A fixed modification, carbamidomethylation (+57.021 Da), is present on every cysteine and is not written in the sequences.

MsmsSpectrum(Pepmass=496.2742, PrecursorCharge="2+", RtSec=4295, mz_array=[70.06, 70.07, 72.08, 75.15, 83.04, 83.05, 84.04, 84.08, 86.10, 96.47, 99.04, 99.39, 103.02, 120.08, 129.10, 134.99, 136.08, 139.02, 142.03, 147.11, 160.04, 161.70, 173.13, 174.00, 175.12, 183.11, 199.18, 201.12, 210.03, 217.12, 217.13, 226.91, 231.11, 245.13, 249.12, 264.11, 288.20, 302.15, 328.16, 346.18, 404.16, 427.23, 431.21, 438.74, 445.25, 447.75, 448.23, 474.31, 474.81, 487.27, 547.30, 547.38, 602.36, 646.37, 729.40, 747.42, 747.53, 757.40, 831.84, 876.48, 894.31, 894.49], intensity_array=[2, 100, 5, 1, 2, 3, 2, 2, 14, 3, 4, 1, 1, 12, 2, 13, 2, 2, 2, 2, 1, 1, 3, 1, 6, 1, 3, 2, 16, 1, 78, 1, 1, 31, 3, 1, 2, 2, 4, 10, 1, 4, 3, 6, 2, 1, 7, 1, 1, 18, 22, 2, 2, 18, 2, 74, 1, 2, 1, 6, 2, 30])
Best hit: PFTVVCIR [99%]
Modified residues: only the fixed ones; Chemical formula: C45H74N12O11S; Calculated monoisotopic mass: 990.5321 Da; Intensity explained: 84%; Bond coverage: 7 of 7; Source protein: Mtch-1 (WBGene00273759, A0A2A6B6X5); Protein's organism: Pristionchus pacificus
Interpreted peaks:
- y1, 175.12
- y2, 288.20
- y3, 448.23
- y4, 547.30
- y5, 646.37
- y6, 747.42
- y7, 894.49
- y7 2+, 447.75
- b2, 245.13
- b3, 346.18
- b4, 445.25
- y3-NH3, 431.21
- y6-H2O, 729.40
- y7-H2O, 876.48
- y7-H2O 2+, 438.74
- b3-H2O, 328.16
- b4-H2O, 427.23
- a2, 217.13
- precursor-H2O 2+, 487.27
- internal-TV-CO, 173.13
- internal-TV-H2O, 183.11
- internal-TV, 201.12
- internal-FT-H2O, 231.11
- internal-FT, 249.12
- immonium P, 70.07
- immonium V, 72.08
- immonium L/I, 86.10
- immonium F, 120.08

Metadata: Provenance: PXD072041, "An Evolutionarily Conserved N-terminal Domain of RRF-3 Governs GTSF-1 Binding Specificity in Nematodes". The study covers Caenorhabditis briggsae and Pristionchus pacificus. The sample: material: whole animals (gravid adults); genotype: wild type; treatment: IgG control (rabbit IgG); time: adult; extract: immunoprecipitation. Peptides were generated by digestion with trypsin. The mass spectrometer used was Q Exactive Plus, with HCD as the fragmentation method.